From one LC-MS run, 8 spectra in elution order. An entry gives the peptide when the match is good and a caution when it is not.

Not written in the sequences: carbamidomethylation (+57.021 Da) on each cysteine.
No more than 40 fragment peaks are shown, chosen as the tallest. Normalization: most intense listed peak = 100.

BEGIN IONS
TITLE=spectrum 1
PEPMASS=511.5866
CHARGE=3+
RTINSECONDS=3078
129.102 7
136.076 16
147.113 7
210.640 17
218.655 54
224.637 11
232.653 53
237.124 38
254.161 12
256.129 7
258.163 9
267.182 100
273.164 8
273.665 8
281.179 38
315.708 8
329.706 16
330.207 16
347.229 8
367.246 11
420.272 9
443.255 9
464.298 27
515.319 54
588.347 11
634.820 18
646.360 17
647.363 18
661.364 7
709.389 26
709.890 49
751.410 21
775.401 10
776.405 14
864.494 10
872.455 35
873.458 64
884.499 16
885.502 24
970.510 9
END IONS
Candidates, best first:
  TYGESMLYLDGKR 0.90
PTMs: none
Precursor mass error: +2.5 ppm
Ions assigned: Imm-Y at 136.076; a2 at 237.124; y5 at 588.347; y11++ at 634.820; y6 at 751.410; y7 at 864.494
Likely also present: LPRPPPPEMPASLK [z=3] - y1 at 147.113; y3 at 347.229; b3 at 367.246; b4 at 464.298; y5 at 515.319; y6 at 646.360; y7 at 775.401; y8 at 872.455; b8 at 884.499

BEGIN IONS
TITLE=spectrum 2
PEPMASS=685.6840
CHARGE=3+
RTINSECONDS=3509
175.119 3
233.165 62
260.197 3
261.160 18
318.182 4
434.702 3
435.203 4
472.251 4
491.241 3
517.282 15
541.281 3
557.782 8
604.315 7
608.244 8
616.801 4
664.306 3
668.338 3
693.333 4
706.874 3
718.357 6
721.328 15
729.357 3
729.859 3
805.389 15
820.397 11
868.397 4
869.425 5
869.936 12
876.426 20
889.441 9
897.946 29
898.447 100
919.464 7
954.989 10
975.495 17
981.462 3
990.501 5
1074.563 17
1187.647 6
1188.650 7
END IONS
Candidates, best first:
  FLGPNDSHIVVASNSPCLK 0.99
PTMs: only the fixed ones
Precursor mass error: +2.3 ppm
Ions assigned: a2 at 233.165; y2 at 260.197; b2 at 261.160; b3 at 318.182; b8++ at 434.702; b9++ at 491.241; y4 at 517.282; y5 at 604.315; internal PNDSHI at 664.306; y6 at 718.357; y7 at 805.389; b8 at 868.397; y8 at 876.426; y17++ at 897.946; y9 at 975.495; y10 at 1074.563; y11 at 1187.647; y11 M+1 at 1188.650

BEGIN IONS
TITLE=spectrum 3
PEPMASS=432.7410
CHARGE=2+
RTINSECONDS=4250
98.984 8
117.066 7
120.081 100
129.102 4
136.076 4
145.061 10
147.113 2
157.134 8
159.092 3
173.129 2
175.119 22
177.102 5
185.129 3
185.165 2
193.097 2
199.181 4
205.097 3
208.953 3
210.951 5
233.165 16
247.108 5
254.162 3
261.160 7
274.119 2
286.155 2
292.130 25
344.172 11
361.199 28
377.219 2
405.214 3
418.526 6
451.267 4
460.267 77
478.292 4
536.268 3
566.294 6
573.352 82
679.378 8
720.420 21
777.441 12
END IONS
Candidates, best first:
  SGFLVWR 0.99
PTMs: none
Precursor mass error: +2.4 ppm
Ions assigned: a2 at 117.066; Imm-F at 120.081; b2 at 145.061; Imm-W at 159.092; y1 at 175.119; internal GF-CO at 177.102; internal GF at 205.097; internal FL-CO at 233.165; internal FL at 261.160; b3-H2O at 274.119; internal VW at 286.155; b3 at 292.130; y2-NH3 at 344.172; y2 at 361.199; a4 at 377.219; b4 at 405.214; y3 at 460.267; y4 at 573.352; y5 at 720.420; y6 at 777.441

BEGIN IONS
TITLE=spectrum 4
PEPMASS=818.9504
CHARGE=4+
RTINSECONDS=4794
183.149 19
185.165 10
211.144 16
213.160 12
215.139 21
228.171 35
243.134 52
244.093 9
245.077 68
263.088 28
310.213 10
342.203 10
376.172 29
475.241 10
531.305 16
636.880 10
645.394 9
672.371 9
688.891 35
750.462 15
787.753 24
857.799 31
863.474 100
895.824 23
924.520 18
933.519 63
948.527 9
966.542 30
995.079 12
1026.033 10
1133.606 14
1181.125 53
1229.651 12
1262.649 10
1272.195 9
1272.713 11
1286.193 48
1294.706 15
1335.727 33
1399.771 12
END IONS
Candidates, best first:
  VKPTLMAVRPPVPLPAPSHPASTNEPIVLED 0.90
PTMs: none
Precursor mass error: +2.6 ppm
Taxon: Cricetulus griseus
Ions assigned: internal IV-CO at 185.165; b2-NH3 at 211.144; internal IV at 213.160; internal TL at 215.139; b2 at 228.171; internal LE at 243.134; internal NE at 244.093; y2-H2O at 245.077; y2 at 263.088; internal VPL at 310.213; internal VLE at 342.203; y3 at 376.172; y4 at 475.241; b12-NH3++ at 636.880; b12++ at 645.394; b14++ at 750.462; b25+++ at 863.474; b26+++ at 895.824; b27+++ at 933.519; b28+++ at 966.542; b19++ at 995.079; b25-NH3++ at 1286.193; b25++ at 1294.706; b27++ at 1399.771

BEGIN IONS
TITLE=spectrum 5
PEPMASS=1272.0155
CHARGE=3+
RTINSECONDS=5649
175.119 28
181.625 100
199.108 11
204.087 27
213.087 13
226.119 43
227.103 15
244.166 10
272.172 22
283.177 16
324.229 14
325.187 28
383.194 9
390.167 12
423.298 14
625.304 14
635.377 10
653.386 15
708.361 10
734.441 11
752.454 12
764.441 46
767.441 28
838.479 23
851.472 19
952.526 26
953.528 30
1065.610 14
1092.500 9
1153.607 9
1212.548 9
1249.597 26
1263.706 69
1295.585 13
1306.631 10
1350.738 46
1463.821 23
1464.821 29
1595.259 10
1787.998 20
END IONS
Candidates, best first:
  EVTPILVAQTQSSGPQTSTTPQVLSPTITSPPNALPR 0.90
PTMs: none
Precursor mass error: +2.3 ppm
Ions assigned: y1 at 175.119; internal TP at 199.108; internal PQ at 226.119; y2 at 272.172; internal PIL at 324.229; internal PQV at 325.187; internal TSPP at 383.194; internal PILV at 423.298; b6-H2O at 635.377; b6 at 653.386; b7-H2O at 734.441; b7 at 752.454; y7 at 764.441; y8 at 851.472; y9 at 952.526; y9 M+1 at 953.528; y10 at 1065.610; y12 at 1263.706; y13 at 1350.738; y14 at 1463.821; y14 M+1 at 1464.821; y17 at 1787.998

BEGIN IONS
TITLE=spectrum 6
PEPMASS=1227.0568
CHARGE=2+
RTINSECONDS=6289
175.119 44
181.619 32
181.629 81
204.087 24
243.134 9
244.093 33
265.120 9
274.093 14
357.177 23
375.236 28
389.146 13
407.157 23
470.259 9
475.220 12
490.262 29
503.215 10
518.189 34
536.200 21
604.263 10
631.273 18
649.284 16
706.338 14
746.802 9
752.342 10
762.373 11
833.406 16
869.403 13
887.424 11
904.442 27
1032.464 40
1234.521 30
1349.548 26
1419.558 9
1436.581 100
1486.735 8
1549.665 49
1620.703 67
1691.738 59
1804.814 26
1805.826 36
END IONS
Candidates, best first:
  EYNELLAAISDSDYYTDDISR 0.99
PTMs: none
Precursor mass error: +3.0 ppm
Ions assigned: y1 at 175.119; internal EL at 243.134; internal NE at 244.093; a2 at 265.120; internal NEL at 357.177; y3 at 375.236; b3-H2O at 389.146; b3 at 407.157; internal NELL at 470.259; y4 at 490.262; b4-H2O at 518.189; b4 at 536.200; b5-H2O at 631.273; b5 at 649.284; y6 at 706.338; b6 at 762.373; b7 at 833.406; y7 at 869.403; b8-NH3 at 887.424; b8 at 904.442; y8 at 1032.464; y10 at 1234.521; y11 at 1349.548; y12-NH3 at 1419.558; y12 at 1436.581; y13 at 1549.665; y14 at 1620.703; y15 at 1691.738; y16 at 1804.814; y16 M+1 at 1805.826

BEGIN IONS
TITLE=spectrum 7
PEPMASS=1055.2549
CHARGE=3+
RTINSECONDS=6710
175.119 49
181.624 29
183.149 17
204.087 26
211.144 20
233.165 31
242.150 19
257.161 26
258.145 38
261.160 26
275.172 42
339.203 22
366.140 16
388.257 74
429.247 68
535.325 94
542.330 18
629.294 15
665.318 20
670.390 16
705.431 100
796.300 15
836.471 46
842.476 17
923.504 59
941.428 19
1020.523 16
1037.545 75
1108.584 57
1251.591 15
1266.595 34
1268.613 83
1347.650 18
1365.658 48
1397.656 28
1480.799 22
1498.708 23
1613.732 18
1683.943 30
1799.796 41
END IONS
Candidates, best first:
  ITPSTGGQPVGTASLIPLQSGSFALLQLPGQK 0.60
  something else 0.40
Ions assigned: y2-H2O at 257.161; y2-NH3 at 258.145; y2 at 275.172; y4 at 429.247; y5 at 542.330; y6 at 670.390; y16++ at 842.476; b16 at 1480.799; y16 at 1683.943
Likely also present: LFSTSEFEDPLVGEDTECANSMGLFLQK [z=3] - b2 at 261.160; y3 at 388.257; y4 at 535.325; b6 at 665.318; y6 at 705.431; y7 at 836.471; y8 at 923.504; b8 at 941.428; y9 at 1037.545; y10 at 1108.584; b11 at 1266.595; y11 at 1268.613; b12 at 1365.658; y12 at 1397.656; y13 at 1498.708; y14 at 1613.732; y16 at 1799.796

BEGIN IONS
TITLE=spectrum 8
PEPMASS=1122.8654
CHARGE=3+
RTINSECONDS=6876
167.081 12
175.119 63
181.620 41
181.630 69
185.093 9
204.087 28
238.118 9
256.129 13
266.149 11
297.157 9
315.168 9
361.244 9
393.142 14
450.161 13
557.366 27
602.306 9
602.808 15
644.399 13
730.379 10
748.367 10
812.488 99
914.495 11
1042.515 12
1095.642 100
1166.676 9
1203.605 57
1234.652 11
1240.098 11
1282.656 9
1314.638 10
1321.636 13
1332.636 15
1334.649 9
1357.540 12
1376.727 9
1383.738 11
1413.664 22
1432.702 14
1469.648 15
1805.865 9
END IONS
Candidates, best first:
  NDYGISDFSEEVLYYTSGCAPSVPASPVLTK 0.90
PTMs: only the fixed ones
Precursor mass error: +2.8 ppm
Ions assigned: internal APS-H2O at 238.118; internal APS at 256.129; y3 at 361.244; b3 at 393.142; b4 at 450.161; y5 at 557.366; y6 at 644.399; y8 at 812.488; y11 at 1095.642; y12 at 1166.676; y14 at 1383.738; b13 at 1469.648

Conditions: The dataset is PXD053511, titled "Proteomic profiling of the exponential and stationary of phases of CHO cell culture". Origin (species): Cricetulus griseus. Recorded for this sample: strain: CHO-K1GS (non-antibody producing); material: cell pellet; medium: CD FortiCHO with 4 mM L-glutamine; treatment: cycloheximide before harvest; dose: 100 µg/ml for 5 min; time: 96 h (exponential phase). The protein sample was treated with trypsin for digestion. These are HCD spectra acquired on Orbitrap Eclipse.